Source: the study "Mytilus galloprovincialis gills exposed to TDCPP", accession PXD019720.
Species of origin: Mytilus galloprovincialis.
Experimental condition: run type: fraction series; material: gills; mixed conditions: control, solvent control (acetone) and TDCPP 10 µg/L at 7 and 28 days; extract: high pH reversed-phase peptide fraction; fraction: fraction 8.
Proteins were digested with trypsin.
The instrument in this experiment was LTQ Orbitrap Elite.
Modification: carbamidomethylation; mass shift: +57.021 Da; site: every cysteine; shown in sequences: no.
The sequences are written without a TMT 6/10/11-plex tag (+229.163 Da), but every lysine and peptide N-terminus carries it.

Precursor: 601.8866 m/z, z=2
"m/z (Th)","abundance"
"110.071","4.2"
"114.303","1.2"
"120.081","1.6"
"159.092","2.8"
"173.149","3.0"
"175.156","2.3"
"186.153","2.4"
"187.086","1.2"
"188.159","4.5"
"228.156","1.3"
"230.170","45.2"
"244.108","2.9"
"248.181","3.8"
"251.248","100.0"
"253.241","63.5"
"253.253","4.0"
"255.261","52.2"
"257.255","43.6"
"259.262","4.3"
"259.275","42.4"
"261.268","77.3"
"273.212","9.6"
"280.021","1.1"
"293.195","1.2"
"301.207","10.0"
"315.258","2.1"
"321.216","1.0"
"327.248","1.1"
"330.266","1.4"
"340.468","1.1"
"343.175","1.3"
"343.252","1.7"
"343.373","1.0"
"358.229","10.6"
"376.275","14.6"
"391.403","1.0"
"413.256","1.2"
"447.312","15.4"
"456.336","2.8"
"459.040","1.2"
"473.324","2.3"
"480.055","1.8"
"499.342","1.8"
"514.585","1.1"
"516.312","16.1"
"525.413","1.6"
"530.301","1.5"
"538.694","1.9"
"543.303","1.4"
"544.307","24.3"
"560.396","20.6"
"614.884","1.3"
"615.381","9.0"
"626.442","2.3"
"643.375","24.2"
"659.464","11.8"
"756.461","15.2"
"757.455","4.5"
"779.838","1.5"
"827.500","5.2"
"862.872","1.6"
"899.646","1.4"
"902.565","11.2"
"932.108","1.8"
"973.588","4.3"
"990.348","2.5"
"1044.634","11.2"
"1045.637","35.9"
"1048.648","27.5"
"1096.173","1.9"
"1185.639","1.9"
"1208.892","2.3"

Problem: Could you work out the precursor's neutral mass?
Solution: It is 1201.759 Da, since (m/z − 1.00728) × 2 gives that value.

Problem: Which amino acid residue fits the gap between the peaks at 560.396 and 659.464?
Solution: Taking the difference yields 99.068, in agreement with valine (V), residue mass 99.068.

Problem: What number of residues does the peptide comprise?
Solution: Residue count: 7.

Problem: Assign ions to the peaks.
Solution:
| m/z | ion |
|---|---|
| 376.275 | y1 +K |
| 447.312 | y2 +A |
| 560.396 | y3 +L |
| 659.464 | y4 +V |
| 902.565 | y6 +GW |
| 301.207 | b1 +A |
| 358.229 | b2 +G |
| 544.307 | b3 +W |
| 643.375 | b4 +V |
| 756.461 | b5 +L |
| 827.500 | b6 +A |
| 273.212 | a1 |
| 516.312 | a3 |
| 615.381 | a4 |
| 343.175 | GWV internal |
| 159.092 | immonium W |
| 230.170 | cleaved tag |

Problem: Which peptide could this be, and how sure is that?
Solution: AGWVLAK (almost certain)

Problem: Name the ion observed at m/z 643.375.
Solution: m/z 643.375, ion b4, the first 4 residues (AGWV), charge 1+.

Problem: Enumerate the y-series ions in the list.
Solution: y1, y2, y3, y4 and y6.

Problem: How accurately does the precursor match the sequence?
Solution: We calculate m/z 601.8867, so the error is -0.2 ppm.